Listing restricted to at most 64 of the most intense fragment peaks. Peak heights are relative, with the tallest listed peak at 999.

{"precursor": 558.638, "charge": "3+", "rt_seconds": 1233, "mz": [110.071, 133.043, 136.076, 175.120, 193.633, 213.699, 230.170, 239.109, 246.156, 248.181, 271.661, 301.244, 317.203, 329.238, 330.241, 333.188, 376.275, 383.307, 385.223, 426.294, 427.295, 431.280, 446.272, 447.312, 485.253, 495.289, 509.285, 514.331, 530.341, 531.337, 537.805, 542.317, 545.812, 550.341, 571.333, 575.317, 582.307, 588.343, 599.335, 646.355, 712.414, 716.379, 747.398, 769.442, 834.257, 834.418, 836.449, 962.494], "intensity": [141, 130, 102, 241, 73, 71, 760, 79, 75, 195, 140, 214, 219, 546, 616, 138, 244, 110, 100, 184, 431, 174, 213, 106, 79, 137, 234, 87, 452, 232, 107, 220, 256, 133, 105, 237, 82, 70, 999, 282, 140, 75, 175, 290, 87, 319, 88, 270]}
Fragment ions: 599.335 -> b4, 230.170 -> intact tag, 769.442 -> b6, 646.355 -> y6, 962.494 -> y10, 175.120 -> y1, 575.317 -> y5, 542.317 -> b3, 317.203 -> b1, 446.272 -> y4, 747.398 -> y7, 712.414 -> b5, 333.188 -> y3, 582.307 -> b4-NH3, 246.156 -> y2
Match: (tmt)-SPQGLGASTAEISAR - 99%
Mods: a TMT 6/10/11-plex tag on the N-terminus
Monoisotopic mass: 1672.8947 Da
Explained intensity: 42%
Bond coverage: 12 of 14
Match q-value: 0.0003
Protein's organism: Homo sapiens

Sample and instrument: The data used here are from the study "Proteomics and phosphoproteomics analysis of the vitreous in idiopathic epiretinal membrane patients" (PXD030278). Taxonomy: Homo sapiens. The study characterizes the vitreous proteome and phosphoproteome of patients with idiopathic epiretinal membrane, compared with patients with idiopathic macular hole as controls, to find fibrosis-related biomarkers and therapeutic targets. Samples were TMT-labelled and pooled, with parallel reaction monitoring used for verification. Sample details: material: vitreous humor. The peptides come from proteins digested with trypsin. The mass spectrometer used was Orbitrap Exploris 480, with HCD as the fragmentation method.